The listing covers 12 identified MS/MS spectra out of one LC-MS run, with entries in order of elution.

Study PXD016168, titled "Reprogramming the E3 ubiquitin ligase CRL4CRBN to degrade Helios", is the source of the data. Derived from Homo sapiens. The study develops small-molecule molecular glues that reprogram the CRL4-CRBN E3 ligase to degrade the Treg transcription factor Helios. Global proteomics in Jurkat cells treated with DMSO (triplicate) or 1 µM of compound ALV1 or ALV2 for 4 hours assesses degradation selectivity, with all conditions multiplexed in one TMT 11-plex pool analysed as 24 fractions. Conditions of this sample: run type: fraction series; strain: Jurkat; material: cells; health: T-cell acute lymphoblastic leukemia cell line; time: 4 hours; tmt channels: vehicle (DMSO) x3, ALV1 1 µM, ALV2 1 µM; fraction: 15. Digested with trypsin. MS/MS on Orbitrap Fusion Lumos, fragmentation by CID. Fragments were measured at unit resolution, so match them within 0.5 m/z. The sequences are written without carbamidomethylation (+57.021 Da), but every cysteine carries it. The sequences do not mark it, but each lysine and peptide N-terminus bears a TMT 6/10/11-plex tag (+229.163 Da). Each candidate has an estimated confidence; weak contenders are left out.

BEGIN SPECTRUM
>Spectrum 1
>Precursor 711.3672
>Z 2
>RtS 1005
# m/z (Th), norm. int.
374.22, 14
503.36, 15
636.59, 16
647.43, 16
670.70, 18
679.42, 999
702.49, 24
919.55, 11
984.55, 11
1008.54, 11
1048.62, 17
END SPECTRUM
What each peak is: 503.36 (y4) | 919.55 (b6) | 1048.62 (b7 +E) | 702.49 (precursor-18^2)
Call: ALTQM[Oxidation]EEAQR
Match probability: 90%

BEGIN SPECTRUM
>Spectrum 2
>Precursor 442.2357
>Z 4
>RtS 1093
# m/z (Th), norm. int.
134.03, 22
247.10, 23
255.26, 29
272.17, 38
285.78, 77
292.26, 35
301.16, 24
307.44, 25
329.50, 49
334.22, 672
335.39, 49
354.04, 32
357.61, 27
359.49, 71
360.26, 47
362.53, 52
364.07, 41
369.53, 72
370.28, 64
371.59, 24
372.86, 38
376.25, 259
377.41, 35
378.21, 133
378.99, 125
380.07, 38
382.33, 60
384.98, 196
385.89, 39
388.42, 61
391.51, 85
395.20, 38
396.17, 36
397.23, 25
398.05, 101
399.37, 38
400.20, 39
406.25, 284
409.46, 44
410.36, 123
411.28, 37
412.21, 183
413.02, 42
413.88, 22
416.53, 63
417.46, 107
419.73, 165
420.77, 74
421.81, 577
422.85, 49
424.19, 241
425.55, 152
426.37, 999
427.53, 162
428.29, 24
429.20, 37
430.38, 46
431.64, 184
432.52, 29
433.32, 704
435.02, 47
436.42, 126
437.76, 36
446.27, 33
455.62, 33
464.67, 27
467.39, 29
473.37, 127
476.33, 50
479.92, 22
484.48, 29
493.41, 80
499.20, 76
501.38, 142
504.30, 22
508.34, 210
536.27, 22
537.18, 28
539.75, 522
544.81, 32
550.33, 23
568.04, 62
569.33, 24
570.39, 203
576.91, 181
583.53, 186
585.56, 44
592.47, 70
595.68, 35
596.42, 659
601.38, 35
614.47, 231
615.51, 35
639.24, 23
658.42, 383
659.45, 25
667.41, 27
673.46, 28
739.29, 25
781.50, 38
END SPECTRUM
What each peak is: 272.17 (y2 +PR) | 446.27 (y4 +SS) | 781.50 (y7 +PTH) | 391.51 (y7^2) | 508.34 (y9^2 +SM[Oxidation]) | 576.91 (y10^2 +H) | 384.98 (y10^3) | 301.16 (b1 +A) | 388.42 (b2 +S) | 501.38 (b3 +L) | 614.47 (b4 +L) | 376.25 (b5^2 +H) | 419.73 (b6^2 +S) | 596.42 (b4-18) | 473.37 (a3) | 583.53 (y5 or b9-18^2) | 615.51 (b4 iso1)
Call: ASLLHSM[Oxidation]PTHSSPR
Match probability: 99%

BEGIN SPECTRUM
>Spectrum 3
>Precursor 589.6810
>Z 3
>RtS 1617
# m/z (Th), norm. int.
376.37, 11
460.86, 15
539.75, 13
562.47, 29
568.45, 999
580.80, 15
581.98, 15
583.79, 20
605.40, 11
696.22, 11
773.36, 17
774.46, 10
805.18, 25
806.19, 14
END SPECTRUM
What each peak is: no assignments
Call: M[Oxidation]KGELEQTK
Match probability: 90%

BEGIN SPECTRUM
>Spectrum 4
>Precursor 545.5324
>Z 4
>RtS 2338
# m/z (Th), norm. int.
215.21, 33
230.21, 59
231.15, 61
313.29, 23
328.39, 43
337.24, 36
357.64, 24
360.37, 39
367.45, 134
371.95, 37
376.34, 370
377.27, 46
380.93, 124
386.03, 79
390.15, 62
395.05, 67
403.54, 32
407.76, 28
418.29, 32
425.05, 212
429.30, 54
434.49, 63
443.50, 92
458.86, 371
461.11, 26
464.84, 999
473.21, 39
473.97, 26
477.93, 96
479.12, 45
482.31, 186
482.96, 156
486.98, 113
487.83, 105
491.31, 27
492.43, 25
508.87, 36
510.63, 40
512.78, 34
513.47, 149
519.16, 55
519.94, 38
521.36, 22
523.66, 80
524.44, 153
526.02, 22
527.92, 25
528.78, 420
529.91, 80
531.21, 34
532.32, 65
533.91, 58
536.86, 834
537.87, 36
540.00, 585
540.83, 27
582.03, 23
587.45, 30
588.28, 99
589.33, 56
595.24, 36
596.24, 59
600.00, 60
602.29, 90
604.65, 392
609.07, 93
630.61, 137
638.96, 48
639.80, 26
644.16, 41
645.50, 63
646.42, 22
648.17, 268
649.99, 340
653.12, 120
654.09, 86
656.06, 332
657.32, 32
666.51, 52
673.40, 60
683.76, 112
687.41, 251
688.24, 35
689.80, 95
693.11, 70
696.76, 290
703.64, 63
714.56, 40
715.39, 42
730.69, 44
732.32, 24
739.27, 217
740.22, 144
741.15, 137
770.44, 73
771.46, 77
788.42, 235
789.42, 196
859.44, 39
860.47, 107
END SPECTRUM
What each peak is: 588.28 (y5) | 788.42 (y7 +SI) | 859.44 (y8 +A) | 602.29 (b4) | 687.41 (b11-18^2) | 696.76 (y12^2 or b11^2)
Call: GVESQGM[Oxidation]LLCASIEGINR
Match probability: 90%

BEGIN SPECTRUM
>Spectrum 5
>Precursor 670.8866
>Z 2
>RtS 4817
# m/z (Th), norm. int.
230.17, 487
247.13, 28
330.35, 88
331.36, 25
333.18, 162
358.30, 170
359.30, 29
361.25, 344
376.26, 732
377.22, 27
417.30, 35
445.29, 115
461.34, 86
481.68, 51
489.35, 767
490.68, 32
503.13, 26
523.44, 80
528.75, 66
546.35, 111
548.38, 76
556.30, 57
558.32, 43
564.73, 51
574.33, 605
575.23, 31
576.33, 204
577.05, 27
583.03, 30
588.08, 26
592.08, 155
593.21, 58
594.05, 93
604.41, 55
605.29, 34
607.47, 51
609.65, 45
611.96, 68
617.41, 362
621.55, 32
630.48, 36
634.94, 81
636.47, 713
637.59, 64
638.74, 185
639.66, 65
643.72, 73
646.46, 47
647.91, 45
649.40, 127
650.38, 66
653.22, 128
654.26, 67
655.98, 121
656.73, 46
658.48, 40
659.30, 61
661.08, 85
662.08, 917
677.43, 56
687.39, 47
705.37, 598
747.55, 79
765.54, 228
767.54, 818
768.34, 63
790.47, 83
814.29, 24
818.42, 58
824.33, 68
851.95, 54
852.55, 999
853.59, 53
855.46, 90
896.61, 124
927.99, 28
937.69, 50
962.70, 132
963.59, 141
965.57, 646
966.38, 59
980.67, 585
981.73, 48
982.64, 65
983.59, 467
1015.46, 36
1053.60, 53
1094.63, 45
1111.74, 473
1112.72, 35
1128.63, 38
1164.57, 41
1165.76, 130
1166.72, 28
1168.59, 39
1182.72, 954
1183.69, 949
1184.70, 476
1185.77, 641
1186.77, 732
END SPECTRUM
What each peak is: 376.26 (y1 +K) | 636.47 (y3 +FI) | 765.54 (y4 +E) | 852.55 (y5 +S) | 980.67 (y6 +Q) | 361.25 (b1 +M) | 576.33 (b3 +QS) | 705.37 (b4 +E) | 965.57 (b6 +FI) | 358.30 (y1-18) | 747.55 (y4-18) | 963.59 (y6-17) | 558.32 (b3-18) | 687.39 (b4-18) | 333.18 (a1) | 461.34 (a2) | 548.38 (a3) | 677.43 (a4) | 489.35 (y2 or b2) | 662.08 (precursor-18^2) | 377.22 (y1 iso1) | 637.59 (y3 iso1) | 853.59 (y5 iso1) | 966.38 (b6 iso1) | 981.73 (y6 iso1)
Call: MQSEFIK
Match probability: 95%

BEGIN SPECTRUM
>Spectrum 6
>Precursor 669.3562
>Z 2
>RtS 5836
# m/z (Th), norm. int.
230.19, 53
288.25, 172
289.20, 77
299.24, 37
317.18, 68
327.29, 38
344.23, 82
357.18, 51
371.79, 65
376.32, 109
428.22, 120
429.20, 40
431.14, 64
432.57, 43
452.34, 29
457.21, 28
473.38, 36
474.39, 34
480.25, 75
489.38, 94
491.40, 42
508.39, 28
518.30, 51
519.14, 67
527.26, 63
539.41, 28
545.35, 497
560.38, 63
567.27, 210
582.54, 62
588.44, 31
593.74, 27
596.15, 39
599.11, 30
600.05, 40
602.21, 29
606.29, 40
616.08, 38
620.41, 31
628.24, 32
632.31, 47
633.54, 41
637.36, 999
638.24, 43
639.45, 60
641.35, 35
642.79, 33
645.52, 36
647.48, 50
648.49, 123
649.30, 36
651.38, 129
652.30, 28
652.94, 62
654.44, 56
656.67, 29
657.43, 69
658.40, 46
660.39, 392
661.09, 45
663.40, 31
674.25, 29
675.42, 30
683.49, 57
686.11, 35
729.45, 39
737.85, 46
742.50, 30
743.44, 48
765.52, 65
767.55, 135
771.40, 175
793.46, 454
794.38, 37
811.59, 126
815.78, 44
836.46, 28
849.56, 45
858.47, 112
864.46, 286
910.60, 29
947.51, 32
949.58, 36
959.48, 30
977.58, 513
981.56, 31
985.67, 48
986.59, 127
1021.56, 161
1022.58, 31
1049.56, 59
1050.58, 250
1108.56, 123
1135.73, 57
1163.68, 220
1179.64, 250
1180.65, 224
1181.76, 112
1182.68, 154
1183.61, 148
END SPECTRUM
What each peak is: 545.35 (y4) | 771.40 (y6 +PE) | 858.47 (y7 +S) | 1021.56 (y8 +Y) | 317.18 (b1 +S) | 480.25 (b2 +Y) | 567.27 (b3 +S) | 793.46 (b5 +PE) | 864.46 (b6 +A) | 977.58 (b7 +L) | 1163.68 (b8 +W) | 344.23 (y2-17) | 959.48 (b7-18) | 452.34 (a2) | 539.41 (a3) | 836.46 (a6) | 949.58 (a7) | 660.39 (precursor-18^2) | 794.38 (b5 iso1) | 1022.58 (y8 iso1)
Call: SYSPEALWR
Match probability: 99%

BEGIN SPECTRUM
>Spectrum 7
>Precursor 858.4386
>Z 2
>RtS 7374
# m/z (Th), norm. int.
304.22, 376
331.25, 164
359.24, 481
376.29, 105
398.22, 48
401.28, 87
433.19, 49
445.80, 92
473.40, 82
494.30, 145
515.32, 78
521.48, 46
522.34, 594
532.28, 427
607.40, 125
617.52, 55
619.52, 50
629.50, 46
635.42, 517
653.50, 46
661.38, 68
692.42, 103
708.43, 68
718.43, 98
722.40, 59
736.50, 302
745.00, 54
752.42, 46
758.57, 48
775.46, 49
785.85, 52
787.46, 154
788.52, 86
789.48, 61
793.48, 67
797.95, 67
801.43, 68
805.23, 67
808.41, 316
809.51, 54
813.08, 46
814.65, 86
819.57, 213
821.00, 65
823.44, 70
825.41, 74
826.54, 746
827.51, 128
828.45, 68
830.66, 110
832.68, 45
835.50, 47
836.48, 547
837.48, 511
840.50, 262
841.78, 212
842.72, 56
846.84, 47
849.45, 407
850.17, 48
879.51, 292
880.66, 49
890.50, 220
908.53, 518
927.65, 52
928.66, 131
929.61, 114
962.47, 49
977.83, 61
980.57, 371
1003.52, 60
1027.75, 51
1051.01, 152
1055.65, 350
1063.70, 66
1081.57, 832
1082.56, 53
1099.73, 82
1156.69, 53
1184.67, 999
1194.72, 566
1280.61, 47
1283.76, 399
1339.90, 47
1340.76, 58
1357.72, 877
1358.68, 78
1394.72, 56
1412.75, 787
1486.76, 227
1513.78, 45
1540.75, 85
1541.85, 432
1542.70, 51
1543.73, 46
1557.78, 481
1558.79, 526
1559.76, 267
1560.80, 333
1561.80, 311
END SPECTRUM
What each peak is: 304.22 (y2 +ER) | 433.19 (y3 +E) | 532.28 (y4 +V) | 661.38 (y5 +E) | 808.41 (y6 +F) | 879.51 (y7 +A) | 980.57 (y8 +T) | 1081.57 (y9 +T) | 1194.72 (y10 +L) | 1357.72 (y11 +Y) | 359.24 (b1 +E) | 522.34 (b2 +Y) | 635.42 (b3 +L) | 736.50 (b4 +T) | 908.53 (b6 +TA) | 1055.65 (b7 +F) | 1184.67 (b8 +E) | 1283.76 (b9 +V) | 1412.75 (b10 +E) | 1541.85 (b11 +E) | 515.32 (y4-17) | 962.47 (y8-18) | 1340.76 (y11-17) | 617.52 (b3-18) | 718.43 (b4-18) | 819.57 (b5-18) | 890.50 (b6-18) | 1394.72 (b10-18) | 331.25 (a1) | 494.30 (a2) | 607.40 (a3) | 708.43 (a4) | 1156.69 (a8) | 1513.78 (a11) | 849.45 (precursor-18^2) | 880.66 (y7 iso1) | 1082.56 (y9 iso1) | 1358.68 (y11 iso1) | 1542.70 (b11 iso1)
Call: EYLTTAFEVEER
Match probability: 99%

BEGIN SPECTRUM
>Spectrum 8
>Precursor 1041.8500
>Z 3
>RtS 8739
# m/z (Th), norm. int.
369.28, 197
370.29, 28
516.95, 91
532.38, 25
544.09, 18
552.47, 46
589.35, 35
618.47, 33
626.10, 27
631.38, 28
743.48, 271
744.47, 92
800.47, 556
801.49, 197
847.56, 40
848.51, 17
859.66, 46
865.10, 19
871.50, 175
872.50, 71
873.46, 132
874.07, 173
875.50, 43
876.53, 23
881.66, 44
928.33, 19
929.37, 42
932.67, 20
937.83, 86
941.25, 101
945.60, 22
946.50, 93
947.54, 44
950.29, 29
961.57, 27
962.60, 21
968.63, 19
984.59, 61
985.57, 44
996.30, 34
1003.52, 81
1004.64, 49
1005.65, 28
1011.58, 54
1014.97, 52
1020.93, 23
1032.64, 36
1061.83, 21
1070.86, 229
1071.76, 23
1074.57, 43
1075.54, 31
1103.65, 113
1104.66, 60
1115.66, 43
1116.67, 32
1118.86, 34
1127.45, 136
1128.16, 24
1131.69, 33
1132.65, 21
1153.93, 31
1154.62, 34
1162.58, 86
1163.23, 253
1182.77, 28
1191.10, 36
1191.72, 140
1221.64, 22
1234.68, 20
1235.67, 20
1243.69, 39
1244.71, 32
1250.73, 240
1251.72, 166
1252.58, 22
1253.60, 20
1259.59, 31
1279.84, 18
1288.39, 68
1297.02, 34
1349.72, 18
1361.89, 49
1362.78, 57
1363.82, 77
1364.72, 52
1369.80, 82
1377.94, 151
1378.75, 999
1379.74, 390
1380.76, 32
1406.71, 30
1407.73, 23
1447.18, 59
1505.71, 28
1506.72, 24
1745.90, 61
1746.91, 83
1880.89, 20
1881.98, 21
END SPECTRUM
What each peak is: 369.28 (y3 +PPR) | 532.38 (y4 +Y) | 589.35 (y5 +G) | 743.48 (y7 +PG) | 800.47 (y8 +G) | 871.50 (y9 +A) | 984.59 (y10 +L) | 1115.66 (y11 +M) | 1243.69 (y12 +Q) | 1406.71 (y13 +Y) | 1745.90 (y16 +PNQ) | 873.46 (y16^2) | 937.83 (y17^2 +Q) | 618.47 (b3 +M[Oxidation]LQ) | 847.56 (b5 +TQ) | 961.57 (b6 +N) | 1032.64 (b7 +A) | 516.95 (b7^2) | 1103.65 (b8 +A) | 1250.73 (b9 +F) | 1378.75 (b10 +Q) | 859.66 (b13^2 +PNQ) | 1880.89 (b14 +Y) | 941.25 (b14^2) | 1070.86 (b16^2 +QM) | 1127.45 (b17^2 +L) | 1162.58 (b18^2 +A) | 1191.10 (b19^2 +G) | 370.29 (y3 iso1) | 744.47 (y7 iso1) | 801.49 (y8 iso1) | 848.51 (b5 iso1) | 872.50 (y9 iso1) | 962.60 (b6 iso1) | 985.57 (y10 iso1) | 1104.66 (b8 iso1) | 1116.67 (y11 iso1) | 1251.72 (b9 iso1) | 1379.74 (b10 iso1) | 1407.73 (y13 iso1) | 1881.98 (b14 iso1)
Call: M[Oxidation]LQTQNAAFQPNQYQMLAGPGGYPPR
Match probability: 99%

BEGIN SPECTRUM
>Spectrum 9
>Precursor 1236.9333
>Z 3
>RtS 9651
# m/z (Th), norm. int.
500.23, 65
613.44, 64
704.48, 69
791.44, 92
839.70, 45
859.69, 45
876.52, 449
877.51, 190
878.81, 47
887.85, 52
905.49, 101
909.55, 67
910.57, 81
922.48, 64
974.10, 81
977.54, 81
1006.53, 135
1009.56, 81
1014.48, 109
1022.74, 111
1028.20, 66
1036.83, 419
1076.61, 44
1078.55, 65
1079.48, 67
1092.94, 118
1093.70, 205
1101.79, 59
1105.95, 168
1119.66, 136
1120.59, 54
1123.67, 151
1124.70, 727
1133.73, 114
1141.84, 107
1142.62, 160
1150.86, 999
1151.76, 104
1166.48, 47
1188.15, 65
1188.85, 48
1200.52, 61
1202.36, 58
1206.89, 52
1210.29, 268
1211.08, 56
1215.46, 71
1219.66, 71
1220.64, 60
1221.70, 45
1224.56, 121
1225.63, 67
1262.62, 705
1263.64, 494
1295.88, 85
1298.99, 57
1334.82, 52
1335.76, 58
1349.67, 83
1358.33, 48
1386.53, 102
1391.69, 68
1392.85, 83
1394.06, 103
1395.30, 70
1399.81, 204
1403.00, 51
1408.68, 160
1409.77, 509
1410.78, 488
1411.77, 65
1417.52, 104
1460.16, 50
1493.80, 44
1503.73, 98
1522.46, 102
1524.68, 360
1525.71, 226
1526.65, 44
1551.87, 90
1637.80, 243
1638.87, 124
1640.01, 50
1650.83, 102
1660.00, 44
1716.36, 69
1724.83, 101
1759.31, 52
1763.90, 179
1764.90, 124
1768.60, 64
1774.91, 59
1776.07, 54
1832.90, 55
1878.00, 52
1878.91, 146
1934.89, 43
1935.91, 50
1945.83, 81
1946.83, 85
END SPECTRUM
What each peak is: 876.52 (y8) | 977.54 (y9 +T) | 1078.55 (y10 +T) | 1262.62 (y12 +PS) | 1409.77 (y13 +F) | 1524.68 (y14 +D) | 1637.80 (y15 +L) | 1774.91 (y16 +H) | 1945.83 (y18 +NG) | 1079.48 (y20^2 +VI) | 1188.15 (y22^2 +GC) | 1295.88 (y24^2 +TN) | 704.48 (b5) | 791.44 (b6 +S) | 905.49 (b7 +N) | 1006.53 (b8 +T) | 1119.66 (b9 +L) | 1334.82 (b11 +TN) | 1551.87 (b13 +GC) | 1650.83 (b14 +V) | 1763.90 (b15 +I) | 1878.00 (b16 +N) | 1934.89 (b17 +G) | 1036.83 (b18^2 +H) | 1092.94 (b19^2 +L) | 1150.86 (b20^2 +D) | 1224.56 (b21^2 +F) | 1417.52 (b25^2) | 1522.46 (b27^2 +PL) | 1660.00 (b30^2 +SGM) | 500.23 (b3-18) | 1408.68 (b25-17^2 or b25-18^2) | 1120.59 (b9 iso1) | 1263.64 (y12 iso1) | 1410.78 (y13 iso1) | 1525.71 (y14 iso1) | 1638.87 (y15 iso1) | 1764.90 (b15 iso1) | 1776.07 (y16 iso1) | 1935.91 (b17 iso1) | 1946.83 (y18 iso1)
Call: NSSSVSNTLTNGCVINGHLDFPSTTPLSGMESR
Match probability: 99%

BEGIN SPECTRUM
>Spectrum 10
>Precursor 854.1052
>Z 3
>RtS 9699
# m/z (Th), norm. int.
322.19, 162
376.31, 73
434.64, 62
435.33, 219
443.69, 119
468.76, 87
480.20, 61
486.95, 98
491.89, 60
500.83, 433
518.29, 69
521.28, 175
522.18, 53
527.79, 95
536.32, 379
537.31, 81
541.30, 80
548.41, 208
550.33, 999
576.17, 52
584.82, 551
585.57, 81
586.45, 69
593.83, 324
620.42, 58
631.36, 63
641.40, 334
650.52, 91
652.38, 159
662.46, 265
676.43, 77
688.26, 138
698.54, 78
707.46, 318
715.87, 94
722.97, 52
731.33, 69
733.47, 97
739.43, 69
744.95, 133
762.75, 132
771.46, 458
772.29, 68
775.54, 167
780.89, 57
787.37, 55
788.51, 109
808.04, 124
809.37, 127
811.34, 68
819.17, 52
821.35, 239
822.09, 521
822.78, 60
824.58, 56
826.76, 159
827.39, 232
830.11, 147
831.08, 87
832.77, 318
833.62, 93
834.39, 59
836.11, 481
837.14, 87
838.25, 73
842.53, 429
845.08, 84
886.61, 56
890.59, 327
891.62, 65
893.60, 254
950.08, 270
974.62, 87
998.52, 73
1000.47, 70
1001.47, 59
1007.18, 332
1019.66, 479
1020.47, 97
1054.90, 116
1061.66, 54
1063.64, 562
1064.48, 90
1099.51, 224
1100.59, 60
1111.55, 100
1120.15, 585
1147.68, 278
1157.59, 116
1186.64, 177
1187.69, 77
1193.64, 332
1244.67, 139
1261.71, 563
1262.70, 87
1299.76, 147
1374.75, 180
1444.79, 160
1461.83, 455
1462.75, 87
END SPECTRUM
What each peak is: 322.19 (y2 +FR) | 435.33 (y3 +L) | 548.41 (y4 +L) | 662.46 (y5 +N) | 775.54 (y6 +L) | 890.59 (y7 +D) | 1019.66 (y8 +E) | 1147.68 (y9 +Q) | 1261.71 (y10 +N) | 631.36 (y10^2) | 1374.75 (y11 +L) | 688.26 (y11^2) | 1461.83 (y12 +S) | 780.89 (y13^2 +V) | 652.38 (b4) | 739.43 (b5 +S) | 886.61 (b6 +M[Oxidation]) | 443.69 (b6^2) | 1000.47 (b7 +N) | 500.83 (b7^2) | 1099.51 (b8 +V) | 550.33 (b8^2) | 1186.64 (b9 +S) | 593.83 (b9^2) | 1299.76 (b10 +L) | 650.52 (b10^2) | 707.46 (b11^2 +N) | 771.46 (b12^2 +Q) | 836.11 (b13^2 +E) | 893.60 (b14^2 +D) | 950.08 (b15^2 +L) | 1007.18 (b16^2 +N) | 1063.64 (b17^2 +L) | 1120.15 (b18^2 +L) | 1193.64 (b19^2 +F) | 1244.67 (y10-17) | 1444.79 (y12-17) | 641.40 (b10-18^2) | 698.54 (b11-18^2) | 891.62 (y7 iso1) | 1020.47 (y8 iso1) | 1100.59 (b8 iso1) | 1187.69 (b9 iso1) | 1262.70 (y10 iso1) | 1462.75 (y12 iso1)
Call: GHLDSM[Oxidation]NVSLNQEDLNLLFR
Match probability: 99%

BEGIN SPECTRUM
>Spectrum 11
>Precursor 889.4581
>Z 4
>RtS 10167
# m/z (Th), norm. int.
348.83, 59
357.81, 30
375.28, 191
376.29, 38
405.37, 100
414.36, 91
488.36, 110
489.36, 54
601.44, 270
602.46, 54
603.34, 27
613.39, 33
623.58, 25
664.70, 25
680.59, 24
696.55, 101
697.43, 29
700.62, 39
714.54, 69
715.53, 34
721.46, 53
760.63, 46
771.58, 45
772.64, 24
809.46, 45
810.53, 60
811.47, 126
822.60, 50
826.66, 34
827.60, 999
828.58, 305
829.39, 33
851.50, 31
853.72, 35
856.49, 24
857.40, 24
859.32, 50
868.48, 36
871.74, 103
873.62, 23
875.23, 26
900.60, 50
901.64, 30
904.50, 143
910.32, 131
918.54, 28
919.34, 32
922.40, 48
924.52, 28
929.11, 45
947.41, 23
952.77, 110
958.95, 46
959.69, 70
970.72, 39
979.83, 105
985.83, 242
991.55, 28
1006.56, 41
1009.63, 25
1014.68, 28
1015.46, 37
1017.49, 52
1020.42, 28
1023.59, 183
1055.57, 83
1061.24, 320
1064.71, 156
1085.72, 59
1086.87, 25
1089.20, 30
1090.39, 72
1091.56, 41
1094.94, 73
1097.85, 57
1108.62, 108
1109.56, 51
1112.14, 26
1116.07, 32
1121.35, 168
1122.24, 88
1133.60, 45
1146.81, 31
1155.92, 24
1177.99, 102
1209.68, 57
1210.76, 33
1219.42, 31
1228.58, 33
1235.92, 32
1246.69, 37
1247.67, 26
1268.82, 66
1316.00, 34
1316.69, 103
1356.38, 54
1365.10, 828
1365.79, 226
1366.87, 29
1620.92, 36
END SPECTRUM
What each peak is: 375.28 (y3 +TVR) | 488.36 (y4 +L) | 601.44 (y5 +L) | 700.62 (y6 +V) | 771.58 (y7 +A) | 900.60 (y8 +E) | 1085.72 (y10 +GQ) | 1620.92 (y14) | 1365.10 (y26^2) | 414.36 (b2 +AL) | 613.39 (b4 +AQ) | 714.54 (b5 +T) | 827.60 (b6 +L) | 924.52 (b7 +P) | 918.54 (b17^2) | 696.55 (b5-18) | 810.53 (b6-17) | 376.29 (y3 iso1) | 602.46 (y5 iso1) | 715.53 (b5 iso1) | 772.64 (y7 iso1) | 828.58 (b6 iso1) | 901.64 (y8 iso1) | 1086.87 (y10 iso1)
Call: ALAQTLPPPTAAGESNSVTCNCGQEAVLLTVR
Match probability: 99%

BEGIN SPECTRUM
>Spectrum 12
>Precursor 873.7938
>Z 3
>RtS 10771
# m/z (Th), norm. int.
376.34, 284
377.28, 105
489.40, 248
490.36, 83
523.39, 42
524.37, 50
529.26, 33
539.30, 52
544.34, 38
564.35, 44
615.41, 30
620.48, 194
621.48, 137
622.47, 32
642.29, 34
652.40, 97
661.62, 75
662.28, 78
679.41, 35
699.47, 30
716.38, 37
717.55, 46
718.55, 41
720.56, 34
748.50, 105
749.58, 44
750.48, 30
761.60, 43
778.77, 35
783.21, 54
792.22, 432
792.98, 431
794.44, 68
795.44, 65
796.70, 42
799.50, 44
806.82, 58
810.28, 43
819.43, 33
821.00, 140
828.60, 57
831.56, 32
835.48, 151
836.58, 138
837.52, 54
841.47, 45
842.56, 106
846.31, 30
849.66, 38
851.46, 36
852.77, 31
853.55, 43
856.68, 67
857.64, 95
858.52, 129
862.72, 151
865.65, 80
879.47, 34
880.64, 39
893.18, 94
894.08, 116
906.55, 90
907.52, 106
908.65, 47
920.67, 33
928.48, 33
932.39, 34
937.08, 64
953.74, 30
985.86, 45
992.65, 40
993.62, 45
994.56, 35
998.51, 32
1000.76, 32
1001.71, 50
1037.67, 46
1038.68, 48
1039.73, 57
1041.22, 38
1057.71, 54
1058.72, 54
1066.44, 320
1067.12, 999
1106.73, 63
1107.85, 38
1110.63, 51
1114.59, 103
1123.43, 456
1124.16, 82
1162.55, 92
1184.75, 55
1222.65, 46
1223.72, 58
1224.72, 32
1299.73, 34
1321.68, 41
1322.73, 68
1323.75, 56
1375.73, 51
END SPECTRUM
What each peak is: 376.34 (y1 +K) | 489.40 (y2 +L) | 620.48 (y3 +M) | 748.50 (y4 +Q) | 835.48 (y5 +S) | 906.55 (y6 +A) | 1037.67 (y7 +M) | 1184.75 (y8 +F) | 1038.68 (y16^2) | 544.34 (b3 +SVQ) | 615.41 (b4 +A) | 716.38 (b5 +T) | 879.47 (b6 +Y) | 993.62 (b7 +N) | 1222.65 (b9 +TQ) | 1321.68 (b10 +V) | 792.22 (b12^2 +NF) | 857.64 (b13^2 +M) | 893.18 (b14^2 +A) | 1066.44 (b17^2 +SQM) | 652.40 (b10-18^2) | 490.36 (y2 iso1) | 749.58 (y4 iso1) | 994.56 (b7 iso1)
Call: SVQATYNTQVNFMASQMLK
Match probability: 90%